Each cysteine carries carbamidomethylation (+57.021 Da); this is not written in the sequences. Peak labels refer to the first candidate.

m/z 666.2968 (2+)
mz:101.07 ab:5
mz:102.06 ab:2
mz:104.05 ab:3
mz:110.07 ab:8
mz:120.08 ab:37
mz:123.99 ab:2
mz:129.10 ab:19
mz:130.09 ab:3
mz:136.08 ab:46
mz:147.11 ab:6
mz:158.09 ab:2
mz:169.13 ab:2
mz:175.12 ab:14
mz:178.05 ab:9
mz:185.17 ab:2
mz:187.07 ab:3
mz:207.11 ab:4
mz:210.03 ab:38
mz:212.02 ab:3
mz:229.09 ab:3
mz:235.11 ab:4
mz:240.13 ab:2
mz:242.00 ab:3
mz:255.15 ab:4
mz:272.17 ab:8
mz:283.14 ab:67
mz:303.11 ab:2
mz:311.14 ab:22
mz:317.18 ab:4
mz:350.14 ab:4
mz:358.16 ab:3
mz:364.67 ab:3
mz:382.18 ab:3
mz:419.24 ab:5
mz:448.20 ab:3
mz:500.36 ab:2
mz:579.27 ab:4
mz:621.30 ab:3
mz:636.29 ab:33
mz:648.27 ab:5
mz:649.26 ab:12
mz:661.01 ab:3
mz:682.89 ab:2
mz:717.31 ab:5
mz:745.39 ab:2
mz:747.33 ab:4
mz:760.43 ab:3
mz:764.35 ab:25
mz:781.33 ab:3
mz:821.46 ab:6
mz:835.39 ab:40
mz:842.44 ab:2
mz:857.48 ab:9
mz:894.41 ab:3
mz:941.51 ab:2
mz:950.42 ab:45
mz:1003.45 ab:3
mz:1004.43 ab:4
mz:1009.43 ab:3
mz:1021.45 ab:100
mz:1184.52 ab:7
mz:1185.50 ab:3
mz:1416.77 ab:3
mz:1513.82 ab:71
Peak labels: {"175.12": "y1 +R", "272.17": "y2 +P", "419.24": "y3 +F", "579.27": "y4 +C", "636.29": "y5 +G", "764.35": "y6 +Q", "835.39": "y7 +A", "950.42": "y8 +D", "1021.45": "y9 +A", "1184.52": "y10 +Y", "311.14": "b2 +FY", "382.18": "b3 +A", "158.09": "y1-NH3", "255.15": "y2-NH3", "747.33": "y6-NH3", "1004.43": "y9-NH3", "283.14": "a2", "187.07": "AD internal", "207.11": "YA-CO internal", "235.11": "YA internal", "350.14": "YAD internal", "101.07": "Imm-Q", "120.08": "Imm-F", "136.08": "Imm-Y"}
Proposed sequence: FYADAQGCFPR
Chance of being right: 99%
PTMs: only the fixed ones; Chemical formula: C60H82N16O17S; Mass error: +1.9 ppm; Explained intensity: 65%; Bond coverage: 10 of 10; Measured neutral mass: 1330.579 Da; Specificity: one end was not made by the enzyme; Order taken from the database: none

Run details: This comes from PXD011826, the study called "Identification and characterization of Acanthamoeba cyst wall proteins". Sample source (organism): Acanthamoeba castellanii str. Neff. Proteomic identification of cyst wall proteins of Acanthamoeba castellanii from purified mature cyst walls. Biological replicates were digested in solution or in gel with trypsin or chymotrypsin and analysed by LC-MS/MS to identify lectin families. The sample: strain: Neff; material: purified mature cyst walls. Enzyme: trypsin.